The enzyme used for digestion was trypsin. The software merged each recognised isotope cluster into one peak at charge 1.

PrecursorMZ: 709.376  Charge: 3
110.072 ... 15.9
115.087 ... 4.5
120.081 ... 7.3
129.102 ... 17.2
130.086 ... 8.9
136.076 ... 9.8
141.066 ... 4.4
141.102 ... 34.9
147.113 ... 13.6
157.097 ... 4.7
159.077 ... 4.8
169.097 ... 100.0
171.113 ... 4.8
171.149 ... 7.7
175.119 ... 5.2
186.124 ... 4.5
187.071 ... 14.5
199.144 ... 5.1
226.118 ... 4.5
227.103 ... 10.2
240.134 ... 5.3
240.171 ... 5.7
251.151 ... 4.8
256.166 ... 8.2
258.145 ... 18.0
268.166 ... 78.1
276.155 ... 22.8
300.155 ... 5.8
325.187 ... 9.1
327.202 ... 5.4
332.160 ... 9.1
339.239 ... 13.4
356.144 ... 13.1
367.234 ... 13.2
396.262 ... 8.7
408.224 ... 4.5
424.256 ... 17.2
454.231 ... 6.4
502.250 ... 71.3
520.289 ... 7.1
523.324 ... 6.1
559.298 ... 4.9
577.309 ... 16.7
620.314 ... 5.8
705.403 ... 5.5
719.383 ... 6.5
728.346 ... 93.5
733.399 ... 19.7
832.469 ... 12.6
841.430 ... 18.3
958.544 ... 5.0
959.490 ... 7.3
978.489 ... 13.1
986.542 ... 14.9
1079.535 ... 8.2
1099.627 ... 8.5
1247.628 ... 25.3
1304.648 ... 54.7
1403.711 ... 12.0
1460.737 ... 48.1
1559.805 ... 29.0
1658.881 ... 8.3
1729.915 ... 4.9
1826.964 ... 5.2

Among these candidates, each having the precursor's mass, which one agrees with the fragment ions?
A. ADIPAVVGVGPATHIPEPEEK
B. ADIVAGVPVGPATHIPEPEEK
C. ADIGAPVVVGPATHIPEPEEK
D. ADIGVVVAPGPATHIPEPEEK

Best fit: A

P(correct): 0.99
Annotated peaks:
  147.113 y1
  276.155 y2
  502.250 y4
  728.346 y6
  841.430 y7
  978.489 y8
  1079.535 y9
  1247.628 y11
  1304.648 y12
  1403.711 y13
  1460.737 y14
  1559.805 y15
  1658.881 y16
  1729.915 y17
  1826.964 y18
  187.071 b2
  300.155 b3
  129.102 y1-H2O
  130.086 y1-NH3
  258.145 y2-H2O
  958.544 b11-H2O
  159.077 a2
  141.102 internal PA-CO
  157.097 internal VG
  169.097 internal PA
  171.113 internal AV
  171.149 internal VV-CO
  199.144 internal VV
  226.118 internal GPA
  227.103 internal PE
  251.151 internal HI
  256.166 internal VVG
  268.166 internal PAV
  325.187 internal VGPA
  327.202 internal AVVG
  356.144 internal EPE
  367.234 internal PAVV
  424.256 internal PAVVG
  520.289 internal PATHI
  523.324 internal PAVVGV
  110.072 imm(H)